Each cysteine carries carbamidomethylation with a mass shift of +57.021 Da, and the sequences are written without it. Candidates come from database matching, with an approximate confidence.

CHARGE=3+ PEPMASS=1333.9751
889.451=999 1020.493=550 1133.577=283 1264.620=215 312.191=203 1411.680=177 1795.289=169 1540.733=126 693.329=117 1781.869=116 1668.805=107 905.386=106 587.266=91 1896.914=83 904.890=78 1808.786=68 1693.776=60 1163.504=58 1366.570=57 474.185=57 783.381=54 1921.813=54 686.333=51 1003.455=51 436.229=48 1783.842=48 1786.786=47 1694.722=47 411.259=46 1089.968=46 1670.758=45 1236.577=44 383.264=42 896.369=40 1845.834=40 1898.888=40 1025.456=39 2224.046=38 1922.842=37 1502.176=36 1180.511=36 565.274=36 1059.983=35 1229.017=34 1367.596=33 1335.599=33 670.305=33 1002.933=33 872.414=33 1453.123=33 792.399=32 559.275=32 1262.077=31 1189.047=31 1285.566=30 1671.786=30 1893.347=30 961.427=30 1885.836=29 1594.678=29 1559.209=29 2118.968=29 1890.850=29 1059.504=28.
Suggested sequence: TLPVPMMNIVNGGEHADNNVDIQEFMIMPVGAENFR (0.90)
Modifications: none
Theoretical neutral mass: 3998.8787 Da
Matched intensity: 72%
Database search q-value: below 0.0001
Precursor neutral mass: 3998.903 Da
Assigned peaks:
889.451=999(y8) 1020.493=550(y9) 1133.577=283(y10) 1264.620=215(y11) 312.191=203(b3) 1411.680=177(y12) 1795.289=169(y32 2+) 1540.733=126(y13) 693.329=117(y6) 1781.869=116(y15) 1668.805=107(y14) 905.386=106(none) 587.266=91(int. PMMNI) 1896.914=83(y16) 904.890=78(none) 1808.786=68(none) 1693.776=60(none) 1163.504=58(none) 1366.570=57(none) 474.185=57(int. PMMN) 783.381=54(none) 1921.813=54(none) 686.333=51(int. PMMNIV) 1003.455=51(y9-NH3) 436.229=48(y3) 1783.842=48(none) 1786.786=47(y32-NH3 2+) 1694.722=47(none) 411.259=46(b4) 1089.968=46(none) 1670.758=45(none) 1236.577=44(none) 383.264=42(a4) 896.369=40(none) 1845.834=40(none) 1898.888=40(none) 1025.456=39(none) 2224.046=38(y19) 1922.842=37(none) 1502.176=36(y27 2+) 1180.511=36(none) 565.274=36(y4) 1059.983=35(none) 1229.017=34(none) 1367.596=33(none) 1335.599=33(none) 670.305=33(int. PVPMMN) 1002.933=33(none) 872.414=33(y8-NH3) 1453.123=33(none) 792.399=32(y7) 559.275=32(none) 1262.077=31(none) 1189.047=31(none) 1285.566=30(none) 1671.786=30(none) 1893.347=30(y34 2+) 961.427=30(none) 1885.836=29(none) 1594.678=29(none) 1559.209=29(none) 2118.968=29(none) 1890.850=29(b18) 1059.504=28(none).

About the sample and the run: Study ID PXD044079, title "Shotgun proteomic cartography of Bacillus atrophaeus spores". Sample source (organism): Bacillus atrophaeus ATCC 9372. Sample conditions: strain: ATCC 9372; material: spores; extract: SDS-PAGE single band, trypsin digest. Digestion protease: trypsin. The peptides were measured on Q Exactive HF.